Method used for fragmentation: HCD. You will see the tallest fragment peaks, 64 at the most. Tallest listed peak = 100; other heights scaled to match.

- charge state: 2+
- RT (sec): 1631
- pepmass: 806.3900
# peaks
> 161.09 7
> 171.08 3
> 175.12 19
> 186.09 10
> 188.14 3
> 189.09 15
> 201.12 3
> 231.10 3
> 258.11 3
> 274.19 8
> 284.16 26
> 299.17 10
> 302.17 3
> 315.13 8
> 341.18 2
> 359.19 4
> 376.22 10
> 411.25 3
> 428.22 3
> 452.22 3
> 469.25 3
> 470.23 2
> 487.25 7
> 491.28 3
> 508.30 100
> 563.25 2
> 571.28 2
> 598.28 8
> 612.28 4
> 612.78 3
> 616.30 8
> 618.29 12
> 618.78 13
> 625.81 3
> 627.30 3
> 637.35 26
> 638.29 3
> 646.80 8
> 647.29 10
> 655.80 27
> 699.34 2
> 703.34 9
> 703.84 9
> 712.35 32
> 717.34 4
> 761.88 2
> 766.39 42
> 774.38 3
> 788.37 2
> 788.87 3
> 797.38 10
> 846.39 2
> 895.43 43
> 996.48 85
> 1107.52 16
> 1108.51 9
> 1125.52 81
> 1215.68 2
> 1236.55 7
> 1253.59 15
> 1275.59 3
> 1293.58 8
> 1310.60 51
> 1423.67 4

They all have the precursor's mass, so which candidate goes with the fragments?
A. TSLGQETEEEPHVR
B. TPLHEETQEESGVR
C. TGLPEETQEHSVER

A
Match counts for b and y ions: 22 for A, 2 for B and 2 for C.

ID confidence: 0.99
Assignments: 175.12 = y1; 274.19 = y2; 411.25 = y3; 508.30 = y4; 637.35 = y5; 766.39 = y6; 895.43 = y7; 996.48 = y8; 1125.52 = y9; 1253.59 = y10; 627.30 = y10(2+); 1310.60 = y11; 655.80 = y11(2+); 1423.67 = y12; 712.35 = y12(2+); 189.09 = b2; 302.17 = b3; 359.19 = b4; 487.25 = b5; 616.30 = b6; 717.34 = b7; 846.39 = b8; 491.28 = y4-17; 1107.52 = y9-18; 1108.51 = y9-17; 1236.55 = y10-17; 618.29 = y10-18(2+); 618.78 = y10-17(2+); 1293.58 = y11-17; 646.80 = y11-18(2+); 647.29 = y11-17(2+); 703.34 = y12-18(2+); 703.84 = y12-17(2+); 171.08 = b2-18; 284.16 = b3-18; 341.18 = b4-18; 469.25 = b5-18; 470.23 = b5-17; 598.28 = b6-18; 699.34 = b7-18; 161.09 = a2; 797.38 = p-18(2+); 186.09 = int GQ; 201.12 = int SL; 231.10 = int ET; 258.11 = int QE; 299.17 = int LGQ; 315.13 = int GQE; 428.22 = int LGQE